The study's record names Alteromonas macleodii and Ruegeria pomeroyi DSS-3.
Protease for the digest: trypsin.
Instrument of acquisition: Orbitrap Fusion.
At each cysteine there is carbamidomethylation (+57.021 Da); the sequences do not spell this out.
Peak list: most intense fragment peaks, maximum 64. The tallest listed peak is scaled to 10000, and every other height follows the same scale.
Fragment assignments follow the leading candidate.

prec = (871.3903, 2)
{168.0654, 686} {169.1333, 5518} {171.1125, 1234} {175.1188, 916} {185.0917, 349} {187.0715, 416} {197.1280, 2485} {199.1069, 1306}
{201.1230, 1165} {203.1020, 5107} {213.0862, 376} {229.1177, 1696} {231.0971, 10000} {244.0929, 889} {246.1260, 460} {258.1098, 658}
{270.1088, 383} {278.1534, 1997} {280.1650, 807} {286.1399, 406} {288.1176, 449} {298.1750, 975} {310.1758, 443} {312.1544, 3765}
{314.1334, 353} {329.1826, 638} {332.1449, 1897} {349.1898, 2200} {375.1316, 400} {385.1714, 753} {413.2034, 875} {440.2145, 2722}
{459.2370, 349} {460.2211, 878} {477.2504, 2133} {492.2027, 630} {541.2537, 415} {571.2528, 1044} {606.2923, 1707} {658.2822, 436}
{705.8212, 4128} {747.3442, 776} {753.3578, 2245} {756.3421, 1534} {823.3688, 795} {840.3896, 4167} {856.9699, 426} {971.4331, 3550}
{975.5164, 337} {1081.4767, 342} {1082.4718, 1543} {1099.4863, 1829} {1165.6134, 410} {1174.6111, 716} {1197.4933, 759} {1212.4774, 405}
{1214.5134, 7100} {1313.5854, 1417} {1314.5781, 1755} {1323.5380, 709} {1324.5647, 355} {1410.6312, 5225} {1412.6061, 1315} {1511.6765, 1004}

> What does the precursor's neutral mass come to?
With 1.00728 as the proton mass, (m/z − 1.00728) × 2 = 1740.766 Da.

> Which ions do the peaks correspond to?
y2+	278.15
y3+	349.19
y4+	477.25
y5+	606.29
y6+	753.36
y7+	840.39
y8+	971.43
y9+	1099.49
y10+	1214.51
y11+	1313.59
y12+	1410.63
y12++	705.82
y13+	1511.68
y13++	756.34
b2+	231.10
b3+	332.14
y4-H2O+	459.24
y4-NH3+	460.22
y7-NH3+	823.37
y9-H2O+	1081.48
y9-NH3+	1082.47
y10-NH3+	1197.49
y13-H2O++	747.34
b2-H2O+	213.09
b3-H2O+	314.13
a2+	203.10
internal PV-CO	169.13
internal TP-CO	171.11
internal PV	197.13
internal TP	199.11
internal DQ	244.09
internal EQ	258.11
internal TPV-H2O	280.17
internal TPV	298.18
internal PVD	312.15
internal DQM	375.13
internal TPVD	413.20
internal PVDQ	440.21
internal PVDQM	571.25
internal PVDQMS	658.28
y11+ 13C	1314.58

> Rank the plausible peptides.
TETPVDQMSFEQAMK
Confidence: almost certain